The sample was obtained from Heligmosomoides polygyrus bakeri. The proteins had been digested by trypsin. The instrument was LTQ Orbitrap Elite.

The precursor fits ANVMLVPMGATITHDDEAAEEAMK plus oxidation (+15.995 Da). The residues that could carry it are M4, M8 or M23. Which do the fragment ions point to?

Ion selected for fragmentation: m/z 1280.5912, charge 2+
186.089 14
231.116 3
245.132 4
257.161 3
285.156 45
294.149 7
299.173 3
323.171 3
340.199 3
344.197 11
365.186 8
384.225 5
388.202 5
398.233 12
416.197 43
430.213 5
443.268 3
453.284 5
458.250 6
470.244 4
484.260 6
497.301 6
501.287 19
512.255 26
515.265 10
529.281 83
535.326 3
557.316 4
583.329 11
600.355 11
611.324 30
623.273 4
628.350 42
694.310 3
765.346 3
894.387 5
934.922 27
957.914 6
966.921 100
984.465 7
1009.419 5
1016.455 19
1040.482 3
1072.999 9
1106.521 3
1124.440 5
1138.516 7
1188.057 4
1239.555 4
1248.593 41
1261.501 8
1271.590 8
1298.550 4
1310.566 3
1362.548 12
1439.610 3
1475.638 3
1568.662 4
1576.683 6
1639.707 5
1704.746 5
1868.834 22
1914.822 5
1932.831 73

The site is M23, and the peptide is written ANVMLVPMGATITHDDEAAEEAM(+15.99)K. y3 at 365.186, y11 at 1261.501 and y12 at 1362.548 will fit M23 but will not fit M8. Agreement with b5 at 529.281, y18^2 at 966.921 and y18 at 1932.831 is found for M23 but not for M4.

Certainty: 0.99
Assignments:
m/z 186.09: b2
m/z 231.12: internal-VM
m/z 245.13: internal-ML
m/z 257.16: a3
m/z 285.16: b3
m/z 294.15: y2
m/z 365.19: y3
m/z 388.20: a4
m/z 416.20: b4
m/z 443.27: internal-VMLV
m/z 501.29: a5
m/z 512.26: b5-NH3
m/z 529.28: b5
m/z 600.36: a6
m/z 611.32: b6-NH3
m/z 623.27: y5
m/z 628.35: b6
m/z 694.31: y6
m/z 765.35: y7
m/z 894.39: y8
m/z 934.92: y18-CH4SO^2
m/z 957.91: y18-H2O^2
m/z 966.92: y18^2
m/z 1009.42: y9
m/z 1016.46: y19^2
m/z 1073.00: y20^2
m/z 1106.52: y21-CH4SO^2
m/z 1124.44: y10
m/z 1138.52: y21^2
m/z 1188.06: y22^2
m/z 1248.59: prec-CH4SO^2
m/z 1261.50: y11
m/z 1271.59: prec-H2O^2
m/z 1298.55: y12-CH4SO
m/z 1362.55: y12
m/z 1475.64: y13
m/z 1576.68: y14
m/z 1704.75: y16
m/z 1868.83: y18-CH4SO
m/z 1914.82: y18-H2O
m/z 1932.83: y18